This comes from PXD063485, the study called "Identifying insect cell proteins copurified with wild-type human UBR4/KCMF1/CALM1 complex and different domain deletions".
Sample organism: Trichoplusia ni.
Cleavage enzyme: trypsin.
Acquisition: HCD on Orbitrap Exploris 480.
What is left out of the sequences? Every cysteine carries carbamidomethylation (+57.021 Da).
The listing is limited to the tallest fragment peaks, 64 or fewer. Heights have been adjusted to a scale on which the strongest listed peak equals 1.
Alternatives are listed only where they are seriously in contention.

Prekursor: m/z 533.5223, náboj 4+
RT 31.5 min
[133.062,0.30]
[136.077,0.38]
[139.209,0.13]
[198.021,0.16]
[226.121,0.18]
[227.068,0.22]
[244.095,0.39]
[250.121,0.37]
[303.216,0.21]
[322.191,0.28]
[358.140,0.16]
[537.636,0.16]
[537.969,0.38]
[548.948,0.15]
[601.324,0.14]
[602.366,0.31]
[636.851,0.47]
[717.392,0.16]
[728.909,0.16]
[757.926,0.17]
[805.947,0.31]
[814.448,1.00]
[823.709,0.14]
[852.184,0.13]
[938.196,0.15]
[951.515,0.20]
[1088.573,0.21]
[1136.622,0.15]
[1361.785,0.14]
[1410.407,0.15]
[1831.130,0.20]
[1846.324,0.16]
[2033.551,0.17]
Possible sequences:
#1 DQNYPGAIAIHHPN(deam)VAEKR, 99%
Modifications: deamidation on N14
Intensity explained: 62%
From protein: Protease 1 (P15636)
Species: Achromobacter lyticus
Neutral mass: 2130.060 Da
Order taken from the database: D1-Q2, P5-G6, A7-I8, V15-E17, K18-R19
What each peak is:
- imm(Y), 136.077
- PGA internal, 226.121
- b2-NH3, 227.068
- b2, 244.095
- y2, 303.216
- AIH internal, 322.191
- b3, 358.140
- y15+++, 537.636
- y10++, 601.324
- y5, 602.366
- y11++, 636.851
- y6, 717.392
- y13++, 728.909
- y15++, 805.947
- y7, 814.448
- y8, 951.515
- y9, 1088.573